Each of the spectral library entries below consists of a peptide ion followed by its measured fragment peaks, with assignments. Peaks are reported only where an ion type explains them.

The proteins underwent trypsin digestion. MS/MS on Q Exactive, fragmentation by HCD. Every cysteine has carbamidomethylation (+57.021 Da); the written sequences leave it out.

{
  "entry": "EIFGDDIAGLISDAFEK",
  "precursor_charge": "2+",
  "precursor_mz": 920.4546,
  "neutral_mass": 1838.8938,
  "productMz": [1050.545,979.508,215.139,435.150,696.319,809.402,243.133,1450.705,320.124,1163.624,659.264,1597.773,494.260,1278.655,677.276,922.487,423.223,372.191,609.287,1393.680,276.155,225.123,772.350,258.144,1031.503,799.389,562.249,147.112,288.082,429.211,205.097,591.276,918.419,900.413,401.166,544.234,843.382,961.496,390.201,861.405],
  "int": [1000,805,570,563,457,386,337,276,227,211,198,194,184,165,148,133,130,120,119,103,73,73,69,67,64,59,54,53,51,46,44,43,42,40,40,39,38,37,37,35],
  "ann": ["y10","y9","a2","int. FGDD","y6","y7","b2","y14","int. FGD","y11","b6-H2O","y15","y4","y12","b6","y8","y3","b3-H2O","y5","y13","y2","b2-H2O","b7-H2O","y2-H2O","b10","y15^2+","b5","y1","int. GDD","b4-H2O","int. FG","y5-H2O","b9","b9-H2O","int. GDDI","b5-H2O","b8-H2O","y9-H2O","b3","b8"]
}
P(correct): 0.99

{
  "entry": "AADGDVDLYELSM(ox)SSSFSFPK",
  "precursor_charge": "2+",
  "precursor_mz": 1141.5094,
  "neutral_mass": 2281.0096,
  "productMz": [1120.496,1525.685,1362.623,244.165,1233.580,1753.796,430.155,644.251,757.334,1056.498,886.430,1461.690,1298.624,1033.464,391.234,478.267,1638.769,1169.587,529.224,288.082,1689.800,920.396,412.144,799.399,626.240,712.372,359.119,739.323,501.230,625.340,387.152,511.214,902.385,1574.763,1344.615,226.154,969.465,258.109],
  "int": [1000,898,883,726,650,518,478,423,383,337,329,323,308,303,294,286,277,265,264,237,225,221,215,206,197,197,189,170,167,151,145,144,132,118,117,110,110,104],
  "ann": ["y10","y13","y12","y2","y11","y15","b5","b7","b8","y10-CH4SO","y8","y13-CH4SO","y12-CH4SO","y9","y3","y4","y14","y11-CH4SO","b6","int. DGD","y15-CH4SO","b9","b5-H2O","y7","b7-H2O","y6","int. ADGD","b8-H2O","a6","y5","int. DGDV","b6-H2O","b9-H2O","y14-CH4SO","y12-H2O","y2-H2O","y9-CH4SO","b3"]
}
P(correct): 0.99

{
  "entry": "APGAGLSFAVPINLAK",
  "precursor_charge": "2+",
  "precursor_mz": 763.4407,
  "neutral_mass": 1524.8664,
  "productMz": [655.413,1059.616,120.081,226.118,299.171,439.267,871.466,727.921,467.261,972.589,129.102,825.522,147.113,325.187,1229.725,297.155,141.102,242.150,396.225,269.161,218.150,169.097,1357.778,354.177,673.366,201.123,701.364,445.276,130.086,200.139,326.182,283.140,772.397,228.134,449.250,186.087,155.081,197.129,169.133,331.234],
  "int": [1000,625,423,415,355,336,314,310,303,283,281,281,267,261,251,249,241,237,232,199,181,173,170,167,163,159,153,149,140,140,132,124,123,122,112,110,109,107,105,103],
  "ann": ["y6","y10","imm F","b3","int. NLA","a6","b10","y15^2+","b6","y9","y1-H2O","y8","y1","int. PIN","y12","b4","a2","int. AGL","int. PGAGL","a4","y2","b2","y14","b5","a8","y2-NH3","b8","y4","y1-NH3","y2-H2O","a5","int. PGAG","b9","int. IN","b6-H2O","int. GAG","int. PG","int. VP","int. VP-CO","y3"]
}
P(correct): 0.99

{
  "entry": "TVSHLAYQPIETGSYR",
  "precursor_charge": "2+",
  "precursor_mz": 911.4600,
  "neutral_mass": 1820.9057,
  "productMz": [1284.620,922.462,1213.584,538.298,609.336,1397.705,1050.521,425.213,900.457,811.401,767.886,772.395,510.305,902.948,338.181,407.202,225.098,397.219,583.282,591.324,409.219,175.119,520.288,712.320,251.150,173.128,1033.502,882.447,1621.810,754.388,482.237,201.123,581.342,197.103,136.076,1032.515,905.430,802.394,1239.641],
  "int": [1000,925,623,559,410,400,393,371,326,322,271,255,212,173,145,133,131,130,122,111,103,99,91,90,87,78,77,65,60,55,53,49,45,44,37,37,35,34,34],
  "ann": ["y11","y8","y10","b5","b6","b13","y9","b4","b8","y14^2+","y13^2+","b7","a5","precursor-NH3^2+","y2","b4-H2O","int. SH","a4","y5","b6-H2O","int. SHLA","y1","b5-H2O","y6","int. HL","a2","y9-NH3","b8-H2O","y14","b7-H2O","y4","b2","a6","int. SH-CO","imm Y","y9-H2O","y8-NH3","y14-H2O^2+","b11"]
}
P(correct): 0.99